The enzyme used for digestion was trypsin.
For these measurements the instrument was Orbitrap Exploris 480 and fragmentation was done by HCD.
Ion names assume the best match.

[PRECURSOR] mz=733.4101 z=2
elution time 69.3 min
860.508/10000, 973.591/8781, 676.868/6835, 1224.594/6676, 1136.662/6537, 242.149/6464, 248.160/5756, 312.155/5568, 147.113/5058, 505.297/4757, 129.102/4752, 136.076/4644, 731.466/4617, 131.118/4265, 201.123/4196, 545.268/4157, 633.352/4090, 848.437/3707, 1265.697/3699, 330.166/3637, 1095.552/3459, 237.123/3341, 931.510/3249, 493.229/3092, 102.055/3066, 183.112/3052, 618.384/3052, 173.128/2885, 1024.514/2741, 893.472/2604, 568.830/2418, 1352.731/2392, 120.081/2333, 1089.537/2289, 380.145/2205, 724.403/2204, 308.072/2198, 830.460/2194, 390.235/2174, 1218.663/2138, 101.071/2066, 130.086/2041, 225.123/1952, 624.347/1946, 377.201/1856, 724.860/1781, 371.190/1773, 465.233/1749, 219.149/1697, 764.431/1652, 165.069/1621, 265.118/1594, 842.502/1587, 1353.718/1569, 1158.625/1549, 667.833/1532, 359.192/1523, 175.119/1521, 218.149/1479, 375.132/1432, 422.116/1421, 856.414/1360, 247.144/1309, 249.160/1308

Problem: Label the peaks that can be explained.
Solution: 147.113 (y1) | 248.160 (y2) | 377.201 (y3) | 505.297 (y4) | 618.384 (y5) | 731.466 (y6) | 860.508 (y7) | 973.591 (y8) | 1136.662 (y9) | 568.830 (y9^2) | 1265.697 (y10) | 633.352 (y10^2) | 1352.731 (y11) | 676.868 (y11^2) | 201.123 (b2) | 330.166 (b3) | 493.229 (b4) | 848.437 (b7) | 1218.663 (b10) | 129.102 (y1-18) | 130.086 (y1-17) | 359.192 (y3-18) | 842.502 (y7-18) | 624.347 (y10-18^2) | 183.112 (b2-18) | 312.155 (b3-18) | 173.128 (a2) | 465.233 (a4) | 724.403 (precursor-18^2) | 380.145 (int SEY) | 102.055 (E immonium) | 136.076 (Y immonium)

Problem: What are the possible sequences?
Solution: LSEYLELIKETK
Confidence in the match: 99%
Probably mixed in: LQEAMEQFVAATK, 2+, precursor 733.36. Ions: 242.149 (b2) | 371.190 (b3) | 390.235 (y4) | 764.431 (y7) | 893.472 (y8) | 1024.514 (y9) | 1095.552 (y10) | 1224.594 (y11)